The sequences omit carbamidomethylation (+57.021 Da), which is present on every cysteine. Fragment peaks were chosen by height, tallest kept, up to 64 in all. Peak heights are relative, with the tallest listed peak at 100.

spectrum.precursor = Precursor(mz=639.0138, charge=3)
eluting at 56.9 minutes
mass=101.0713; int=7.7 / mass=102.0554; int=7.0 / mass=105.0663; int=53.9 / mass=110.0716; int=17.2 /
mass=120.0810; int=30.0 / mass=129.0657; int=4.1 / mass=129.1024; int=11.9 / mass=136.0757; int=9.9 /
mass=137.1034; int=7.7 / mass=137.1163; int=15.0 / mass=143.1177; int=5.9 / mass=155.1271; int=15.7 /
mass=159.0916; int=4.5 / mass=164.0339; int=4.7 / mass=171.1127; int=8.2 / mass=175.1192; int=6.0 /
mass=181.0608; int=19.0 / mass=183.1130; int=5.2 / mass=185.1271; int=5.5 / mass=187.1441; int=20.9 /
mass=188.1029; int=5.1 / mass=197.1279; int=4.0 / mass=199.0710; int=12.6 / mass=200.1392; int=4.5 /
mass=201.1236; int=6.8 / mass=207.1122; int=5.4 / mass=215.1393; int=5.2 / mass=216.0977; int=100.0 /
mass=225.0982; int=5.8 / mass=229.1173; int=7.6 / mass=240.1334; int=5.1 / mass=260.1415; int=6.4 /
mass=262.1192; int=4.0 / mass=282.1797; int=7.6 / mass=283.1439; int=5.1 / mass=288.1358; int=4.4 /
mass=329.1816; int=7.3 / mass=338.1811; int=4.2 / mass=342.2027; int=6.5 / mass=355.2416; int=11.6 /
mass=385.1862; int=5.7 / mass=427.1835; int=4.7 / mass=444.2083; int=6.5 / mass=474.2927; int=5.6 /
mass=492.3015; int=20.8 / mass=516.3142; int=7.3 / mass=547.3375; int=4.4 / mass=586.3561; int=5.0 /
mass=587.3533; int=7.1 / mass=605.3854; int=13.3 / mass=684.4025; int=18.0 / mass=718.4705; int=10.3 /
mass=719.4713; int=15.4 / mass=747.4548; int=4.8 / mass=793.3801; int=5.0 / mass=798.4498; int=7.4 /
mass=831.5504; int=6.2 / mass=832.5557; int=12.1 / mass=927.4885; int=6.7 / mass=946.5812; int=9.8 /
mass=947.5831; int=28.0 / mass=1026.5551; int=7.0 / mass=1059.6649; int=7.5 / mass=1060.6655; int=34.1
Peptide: LGSFNLEKVENPAEVIR
Match confidence: 0.90
Formula: C85H139N23O27
Calculated mass: 1914.0211 Da
Error: -0.8 ppm
Intensity explained: 16%
Bond coverage: 8 of 16
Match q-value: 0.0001
Taxon: Homo sapiens
Stretches of unproven order: L1-G2, S3-K8, E14-I16
Fragment ions: 102.06 -> Imm-E | 120.08 -> Imm-F | 143.12 -> a2 | 171.11 -> b2 | 175.12 -> y1 | 240.13 -> b3-18 | 516.31 -> y4 | 587.35 -> y5 | 684.40 -> y6 | 798.45 -> y7 | 927.49 -> y8 | 1026.56 -> y9

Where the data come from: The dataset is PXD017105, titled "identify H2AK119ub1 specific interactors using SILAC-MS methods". Taxon: Homo sapiens. Sample conditions: strain: HEK293T; material: nuclear extract pull-down; extract: mononucleosome pull-down, in-gel digest; bait: H2AK119ub1 mononucleosome and unmodified H2A mononucleosome mixed. The peptides result from digestion with trypsin. Fragment spectra were generated by HCD and measured on Q Exactive.